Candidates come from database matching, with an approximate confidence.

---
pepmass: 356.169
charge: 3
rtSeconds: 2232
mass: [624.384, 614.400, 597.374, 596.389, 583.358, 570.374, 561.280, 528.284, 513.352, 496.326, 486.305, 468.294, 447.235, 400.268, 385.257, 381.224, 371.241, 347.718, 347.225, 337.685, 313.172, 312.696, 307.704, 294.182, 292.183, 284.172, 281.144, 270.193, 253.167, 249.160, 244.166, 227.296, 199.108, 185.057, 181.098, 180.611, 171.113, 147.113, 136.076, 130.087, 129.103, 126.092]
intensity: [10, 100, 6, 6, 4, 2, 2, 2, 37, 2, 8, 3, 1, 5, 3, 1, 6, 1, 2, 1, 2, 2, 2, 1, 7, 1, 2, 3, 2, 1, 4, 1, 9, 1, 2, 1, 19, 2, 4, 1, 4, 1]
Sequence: DNYINYHK
Confidence: highly likely
Elemental formula: C48H67N13O15
Calculated mass: 1065.4880 Da
Intensity explained: 7%
Bonds covered: 5 of 7
Source protein: Caffeoyl-CoA O-methyltransferase 1 (CCOAOMT1, O49499)
Residues: 179-186
Species: Arabidopsis thaliana
Measured neutral mass: 1065.485 Da
Peak labels: 129.103 y1-H2O, 136.076 imm. Y, 281.144 y4^2, 561.280 y4, 147.113 y1, 337.685 y5^2, 130.087 y1-NH3, 284.172 y2, 447.235 y3

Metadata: Sampled organism(s): Arabidopsis thaliana. Experimental condition: strain: Col-0; material: seedlings, 7-day-old; extract: streptavidin pull-down of biotinylated proteins, on-bead trypsin digest. Proteins were digested with trypsin. For these measurements the instrument was Orbitrap Exploris 480 and fragmentation was done by HCD.